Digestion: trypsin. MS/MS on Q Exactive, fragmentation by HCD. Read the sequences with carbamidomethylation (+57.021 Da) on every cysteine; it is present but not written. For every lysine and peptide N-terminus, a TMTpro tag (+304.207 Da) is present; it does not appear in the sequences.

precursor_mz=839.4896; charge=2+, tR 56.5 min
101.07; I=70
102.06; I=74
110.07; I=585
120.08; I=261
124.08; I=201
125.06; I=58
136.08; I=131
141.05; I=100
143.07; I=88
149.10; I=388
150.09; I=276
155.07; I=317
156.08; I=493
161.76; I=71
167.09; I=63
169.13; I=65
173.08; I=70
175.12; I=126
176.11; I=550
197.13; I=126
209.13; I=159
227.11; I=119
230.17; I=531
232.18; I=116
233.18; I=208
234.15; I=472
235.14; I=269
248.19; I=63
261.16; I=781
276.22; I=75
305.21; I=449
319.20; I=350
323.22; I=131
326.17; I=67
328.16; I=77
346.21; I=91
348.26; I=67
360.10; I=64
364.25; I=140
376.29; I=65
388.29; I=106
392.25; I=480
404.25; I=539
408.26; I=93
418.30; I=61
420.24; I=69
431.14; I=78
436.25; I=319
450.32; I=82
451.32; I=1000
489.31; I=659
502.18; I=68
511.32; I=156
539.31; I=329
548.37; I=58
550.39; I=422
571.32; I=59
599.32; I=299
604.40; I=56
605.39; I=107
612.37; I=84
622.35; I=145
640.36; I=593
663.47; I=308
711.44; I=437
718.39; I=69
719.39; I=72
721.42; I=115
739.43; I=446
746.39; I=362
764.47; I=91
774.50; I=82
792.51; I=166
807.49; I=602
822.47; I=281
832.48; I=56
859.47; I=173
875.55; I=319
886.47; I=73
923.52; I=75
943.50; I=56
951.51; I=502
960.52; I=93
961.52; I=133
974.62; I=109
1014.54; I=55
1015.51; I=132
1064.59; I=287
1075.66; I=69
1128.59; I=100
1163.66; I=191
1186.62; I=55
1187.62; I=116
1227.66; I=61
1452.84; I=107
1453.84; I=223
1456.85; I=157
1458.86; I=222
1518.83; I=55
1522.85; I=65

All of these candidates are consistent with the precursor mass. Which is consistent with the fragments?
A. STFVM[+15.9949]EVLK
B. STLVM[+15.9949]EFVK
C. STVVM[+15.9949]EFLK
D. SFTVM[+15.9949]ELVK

Which one? D, SFTVM[+15.9949]ELVK.

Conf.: 99%
Labelled peaks: immonium E (102.06) | immonium F (120.08) | whole tag (305.21) | a1 (364.25) | b1 (392.25) | y1 (451.32) | a2 (511.32) | b2 (539.31) | y2 (550.39) | a3 (612.37) | b3-H2O (622.35) | b3 (640.36) | y3 (663.47) | a4 (711.44) | b4-H2O (721.42) | b4 (739.43) | y4-H2O (774.50) | y4 (792.51) | p-CH4SO^2 (807.49) | b5-CH4SO (822.47) | y5-CH4SO (875.55) | b5 (886.47) | b6-CH4SO (951.51) | y6-CH4SO (974.62) | b6 (1015.51) | b7-CH4SO (1064.59) | y7-CH4SO (1075.66) | b7 (1128.59) | b8-CH4SO (1163.66) | b8 (1227.66)